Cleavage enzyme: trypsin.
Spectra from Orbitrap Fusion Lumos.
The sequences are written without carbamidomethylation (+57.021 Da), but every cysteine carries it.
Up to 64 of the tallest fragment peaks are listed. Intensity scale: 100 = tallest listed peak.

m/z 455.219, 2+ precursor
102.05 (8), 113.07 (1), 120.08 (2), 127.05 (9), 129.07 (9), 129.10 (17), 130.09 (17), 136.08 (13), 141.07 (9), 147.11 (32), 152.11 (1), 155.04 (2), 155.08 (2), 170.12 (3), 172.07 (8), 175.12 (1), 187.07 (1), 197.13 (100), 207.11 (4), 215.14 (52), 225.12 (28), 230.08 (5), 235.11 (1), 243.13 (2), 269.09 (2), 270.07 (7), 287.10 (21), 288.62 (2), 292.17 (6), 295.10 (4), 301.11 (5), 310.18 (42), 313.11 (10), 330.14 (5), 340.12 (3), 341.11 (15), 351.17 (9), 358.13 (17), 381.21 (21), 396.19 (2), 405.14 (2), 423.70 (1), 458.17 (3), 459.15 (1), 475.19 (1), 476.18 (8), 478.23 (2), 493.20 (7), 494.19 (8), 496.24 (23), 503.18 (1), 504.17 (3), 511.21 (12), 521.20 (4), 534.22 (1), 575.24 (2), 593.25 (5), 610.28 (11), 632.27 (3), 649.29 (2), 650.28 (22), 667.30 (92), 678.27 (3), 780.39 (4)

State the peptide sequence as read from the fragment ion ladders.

The precursor ion (m/z 455.219, charge 2+) has a neutral mass of 908.423 Da.

Take water plus a proton (19.018) as the start and read the y series from the C-terminus:
y1 147.11: +128.09 = K
y2 310.18: +163.07 = Y
y3 381.21: +71.03 = A
y4 496.24: +115.03 = D
y5 610.28: +114.04 = N
y6 667.30: +57.02 = G
y7 780.39: +113.09 = L/I
How far from the last y ion to MH+? 129.04 = E

The assignment is ELGNDAYK, and calculation gives its mass as 908.424 Da. These steps cannot tell L from I.

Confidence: 99%
Ion assignments: 147.11: y1, 310.18: y2, 381.21: y3, 496.24: y4, 610.28: y5, 667.30: y6, 780.39: y7, 243.13: b2, 129.10: y1-18, 130.09: y1-17, 292.17: y2-18, 478.23: y4-18, 593.25: y5-17, 649.29: y6-18, 650.28: y6-17, 225.12: b2-18, 396.19: b4-18, 511.21: b5-18, 102.05: a1, 215.14: a2, 172.07: internal GN, 187.07: internal DA, 207.11: internal AY-28, 230.08: internal ND, 235.11: internal AY, 287.10: internal GND, 301.11: internal NDA, 358.13: internal GNDA, 136.08: Imm-Y